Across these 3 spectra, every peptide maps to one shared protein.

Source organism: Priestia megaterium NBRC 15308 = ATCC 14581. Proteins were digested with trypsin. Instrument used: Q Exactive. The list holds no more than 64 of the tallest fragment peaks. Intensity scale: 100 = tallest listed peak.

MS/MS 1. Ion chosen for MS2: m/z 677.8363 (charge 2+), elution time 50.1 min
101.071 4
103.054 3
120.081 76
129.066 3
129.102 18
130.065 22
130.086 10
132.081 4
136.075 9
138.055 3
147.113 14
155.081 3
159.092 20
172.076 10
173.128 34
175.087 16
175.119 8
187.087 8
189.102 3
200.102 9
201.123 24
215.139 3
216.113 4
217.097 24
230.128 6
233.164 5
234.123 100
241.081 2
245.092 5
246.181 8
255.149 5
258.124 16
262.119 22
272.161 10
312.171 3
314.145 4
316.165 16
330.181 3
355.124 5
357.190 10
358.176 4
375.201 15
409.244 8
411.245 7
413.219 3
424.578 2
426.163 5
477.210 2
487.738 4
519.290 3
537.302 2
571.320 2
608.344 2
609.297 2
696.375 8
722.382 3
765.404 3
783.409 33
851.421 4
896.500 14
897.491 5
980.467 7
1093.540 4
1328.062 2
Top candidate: NFIEENAQYVK
Match confidence: near certain
Fragment matches:
immonium Q 101.071
immonium F 120.081
y1-H2O+ 129.102
y1-NH3+ 130.086
immonium Y 136.075
y1+ 147.113
internal-AQ 200.102
a2+ 234.123
b2-NH3+ 245.092
y2+ 246.181
b2+ 262.119
internal-NAQ 314.145
b3-H2O+ 357.190
b3-NH3+ 358.176
b3+ 375.201
y3+ 409.244
internal-NAQY 477.210
y4-H2O+ 519.290
y4+ 537.302
y5+ 608.344
y6+ 722.382
y7+ 851.421
y8+ 980.467
y9+ 1093.540
Probable second peptide in the scan: TVAWISGVEHVR/2 at m/z 677.37, with y1+ 175.119, b2+ 201.123, b3+ 272.161, y3+ 411.245, b5+ 571.320, y6+ 696.375, y7+ 783.409

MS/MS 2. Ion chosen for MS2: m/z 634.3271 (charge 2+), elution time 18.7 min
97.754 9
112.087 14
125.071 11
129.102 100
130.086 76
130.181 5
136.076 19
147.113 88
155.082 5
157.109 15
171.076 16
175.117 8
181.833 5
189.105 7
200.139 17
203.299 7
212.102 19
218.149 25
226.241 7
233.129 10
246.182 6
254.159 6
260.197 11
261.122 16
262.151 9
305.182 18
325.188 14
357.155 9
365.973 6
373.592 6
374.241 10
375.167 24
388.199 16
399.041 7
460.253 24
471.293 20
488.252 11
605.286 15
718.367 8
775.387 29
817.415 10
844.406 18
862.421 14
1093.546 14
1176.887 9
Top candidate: RPGMYIGSTSAK
Match confidence: near certain
Fragment matches:
immonium R-NH3 112.087
y1-H2O+ 129.102
y1-NH3+ 130.086
immonium Y 136.076
y1+ 147.113
internal-PG 155.082
y2-H2O+ 200.139
y2+ 218.149
b2+ 254.159
y3+ 305.182
b7++ 388.199
b5+ 605.286
b6+ 718.367
b7+ 775.387
b8-H2O+ 844.406
b8+ 862.421
y11-H2O+ 1093.546

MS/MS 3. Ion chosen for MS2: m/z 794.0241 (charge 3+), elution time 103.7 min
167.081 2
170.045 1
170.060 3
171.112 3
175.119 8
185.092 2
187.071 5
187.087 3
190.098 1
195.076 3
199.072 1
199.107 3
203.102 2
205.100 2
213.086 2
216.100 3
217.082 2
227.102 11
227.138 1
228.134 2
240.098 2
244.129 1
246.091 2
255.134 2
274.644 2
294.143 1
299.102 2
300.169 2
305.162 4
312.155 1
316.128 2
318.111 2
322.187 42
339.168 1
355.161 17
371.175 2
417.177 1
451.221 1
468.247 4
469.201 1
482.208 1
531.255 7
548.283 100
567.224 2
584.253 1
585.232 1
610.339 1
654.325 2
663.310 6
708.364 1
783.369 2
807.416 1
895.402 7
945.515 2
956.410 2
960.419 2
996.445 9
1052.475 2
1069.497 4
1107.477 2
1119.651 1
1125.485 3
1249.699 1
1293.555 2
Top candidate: GLGEMNPEQLWETTMDPEFR
Match confidence: near certain
Fragment matches:
b2+ 171.112
y1+ 175.119
internal-DP-CO 185.092
internal-GE 187.071
internal-PE-CO 199.107
internal-TT 203.102
internal-DP 213.086
internal-PE 227.102
b3+ 228.134
internal-MN 246.091
y4++ 274.644
internal-LW 300.169
y2-NH3+ 305.162
internal-WE 316.128
internal-GEM 318.111
y2+ 322.187
b4-H2O+ 339.168
internal-PEQ 355.161
internal-WET 417.177
internal-PEQL 468.247
internal-NPEQ 469.201
y4-NH3+ 531.255
y4+ 548.283
b6-H2O+ 584.253
b6-NH3+ 585.232
internal-PEQLW 654.325
y5+ 663.310
internal-PEQLWE 783.369
y7+ 895.402
b9+ 956.410
y8+ 996.445
b10-NH3+ 1052.475
b10+ 1069.497
y9-H2O+ 1107.477
y9+ 1125.485
y10-H2O+ 1293.555

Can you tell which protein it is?
DNA gyrase subunit B (gyrB, A0A0B6AXD7).

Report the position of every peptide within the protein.
RPGMYIGSTSAK (28-39), GLGEMNPEQLWETTMDPEFR (577-596), NFIEENAQYVK (626-636).

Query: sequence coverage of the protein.
The protein has 640 residues and they cover 43 of them (7%).